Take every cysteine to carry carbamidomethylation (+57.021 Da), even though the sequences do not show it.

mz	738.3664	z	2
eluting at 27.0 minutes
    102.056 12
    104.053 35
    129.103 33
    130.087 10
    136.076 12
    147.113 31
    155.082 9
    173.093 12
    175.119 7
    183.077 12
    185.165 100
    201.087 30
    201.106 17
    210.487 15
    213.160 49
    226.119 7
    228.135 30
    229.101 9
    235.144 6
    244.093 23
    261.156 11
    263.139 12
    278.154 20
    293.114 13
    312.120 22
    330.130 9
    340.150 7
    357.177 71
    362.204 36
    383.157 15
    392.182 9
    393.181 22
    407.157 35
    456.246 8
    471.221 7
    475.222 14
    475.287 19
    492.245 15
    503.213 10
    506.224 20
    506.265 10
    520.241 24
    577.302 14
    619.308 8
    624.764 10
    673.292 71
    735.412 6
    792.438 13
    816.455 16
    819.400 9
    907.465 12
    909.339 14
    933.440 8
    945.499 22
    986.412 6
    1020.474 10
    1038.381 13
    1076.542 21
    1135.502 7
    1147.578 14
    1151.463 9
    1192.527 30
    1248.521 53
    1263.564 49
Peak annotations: [(147.11, "y1"), (278.15, "y2"), (393.18, "y3"), (506.27, "y4"), (577.30, "y5"), (819.40, "y7"), (933.44, "y8"), (1020.47, "y9"), (1135.50, "y10"), (1192.53, "y11"), (1263.56, "y12"), (213.16, "b2"), (456.25, "b5"), (129.10, "y1-H2O"), (130.09, "y1-NH3"), (185.17, "a2"), (228.14, "internal-VAG"), (244.09, "internal-AGD"), (104.05, "imm M")]
Candidate: IVAGDSNNQAIDMK
Posterior probability: 99%
Share of listed intensity explained: 39%
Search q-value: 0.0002
Measured neutral mass: 1474.718 Da
Order taken from the database: I1-V2, N8-Q9

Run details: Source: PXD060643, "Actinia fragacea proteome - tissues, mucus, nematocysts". Derived from Actinia fragacea. The sample: extract: SDT buffer protein extract, trypsin digest. Peptides were produced with trypsin as the protease. The mass spectrometer used was Q Exactive HF, with HCD as the fragmentation method.